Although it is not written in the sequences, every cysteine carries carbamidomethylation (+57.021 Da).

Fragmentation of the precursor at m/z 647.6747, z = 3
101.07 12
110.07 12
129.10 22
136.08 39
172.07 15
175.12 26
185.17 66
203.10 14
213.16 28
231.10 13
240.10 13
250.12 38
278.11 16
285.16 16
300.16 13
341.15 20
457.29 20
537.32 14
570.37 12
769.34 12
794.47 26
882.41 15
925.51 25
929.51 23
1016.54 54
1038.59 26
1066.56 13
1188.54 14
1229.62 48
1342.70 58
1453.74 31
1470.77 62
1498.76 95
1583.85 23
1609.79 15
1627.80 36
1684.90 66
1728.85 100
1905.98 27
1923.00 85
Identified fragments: imm H = 110.07, y1-H2O = 129.10, a2 = 185.17, b2 = 213.16, y4 = 457.29, y5 = 570.37, y7 = 794.47, y8 = 925.51, y9 = 1038.59, y14 = 1498.76, y15-H2O = 1609.79, y15 = 1627.80, y16 = 1728.85
Leading candidate: VLTEGGSCVLMSHLGRPK
Assignment confidence: high
Chemical formula: C82H141N25O25S2; Theoretical neutral mass: 1939.9972 Da; Error: +2.6 ppm; Intensity explained: 38%; Backbone bonds with an ion: 8 of 17; Neutral mass: 1940.002 Da

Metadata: Species: Trypanosoma brucei. BioID streptavidin enrichment; short SDS-PAGE single band, reduction, alkylation, in-gel trypsin digest; nanoLC C18 108 min gradient on Q Exactive, positive mode, top-12 data-dependent HCD. The protease here was trypsin. Measured on Q Exactive. Peaks come from MaxQuant's processed lists, in which most multiply charged fragments are given as 1+.